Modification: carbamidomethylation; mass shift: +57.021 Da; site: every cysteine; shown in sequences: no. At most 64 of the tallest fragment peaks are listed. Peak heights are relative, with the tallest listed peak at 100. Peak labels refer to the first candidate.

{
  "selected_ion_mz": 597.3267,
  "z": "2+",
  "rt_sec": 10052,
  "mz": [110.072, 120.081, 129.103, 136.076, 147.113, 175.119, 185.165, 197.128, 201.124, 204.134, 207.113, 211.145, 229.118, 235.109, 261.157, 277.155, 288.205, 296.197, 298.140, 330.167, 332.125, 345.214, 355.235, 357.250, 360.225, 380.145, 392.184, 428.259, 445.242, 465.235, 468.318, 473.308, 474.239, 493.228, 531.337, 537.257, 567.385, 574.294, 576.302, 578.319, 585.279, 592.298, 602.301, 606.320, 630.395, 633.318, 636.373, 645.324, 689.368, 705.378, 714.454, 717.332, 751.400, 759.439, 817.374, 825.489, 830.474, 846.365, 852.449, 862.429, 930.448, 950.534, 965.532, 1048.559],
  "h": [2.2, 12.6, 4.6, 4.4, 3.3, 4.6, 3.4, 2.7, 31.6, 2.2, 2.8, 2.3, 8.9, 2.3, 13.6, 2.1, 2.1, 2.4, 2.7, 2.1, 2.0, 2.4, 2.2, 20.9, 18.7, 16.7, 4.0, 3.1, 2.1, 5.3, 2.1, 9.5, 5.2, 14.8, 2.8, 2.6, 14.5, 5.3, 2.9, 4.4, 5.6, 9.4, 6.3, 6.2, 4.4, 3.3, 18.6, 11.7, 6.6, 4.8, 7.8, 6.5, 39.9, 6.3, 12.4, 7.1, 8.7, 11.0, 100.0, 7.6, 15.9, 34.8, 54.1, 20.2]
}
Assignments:
147.11 → y_1 +K
204.13 → y_2 +G
261.16 → y_3 +G
360.23 → y_4 +V
473.31 → y_5 +L
636.37 → y_6 +Y
751.40 → y_7 +D
852.45 → y_8 +T
965.53 → y_9 +I
229.12 → b_2 +DI
129.10 → y_1-H2O
201.12 → a_2
277.16 → YL internal
330.17 → ITD internal
380.15 → TDY internal
392.18 → DYL internal
493.23 → ITDY internal
136.08 → imm Y
Best candidate: DIITDYLVGGK, 99%
Formula: C54H88N12O18 | Calculated monoisotopic mass: 1192.6340 Da | Precursor error: +4.1 ppm | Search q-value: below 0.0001 | Precursor neutral mass: 1192.639 Da
Probable second peptide in the scan: VIAALLQTMEDQGNQR (3+), giving y_1 175.12, b_4 355.24, b_5 468.32, y_5 602.30, y_6 717.33

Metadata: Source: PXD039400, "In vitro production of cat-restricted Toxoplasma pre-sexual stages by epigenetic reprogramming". Organisms in this study: Homo sapiens and Toxoplasma gondii RH. Sample conditions: strain: RH AP2XII-1 mAID / AP2XI-2 mAID; material: infected human foreskin fibroblast cells; genotype: AP2XII-1 and AP2XI-2 conditional double knockdown (auxin-inducible degron); treatment: indole-3-acetic acid (AP2 depletion); time: 48 h; medium: DMEM with 10% fetal bovine serum. Digested with trypsin. Instrument: Q Exactive HF.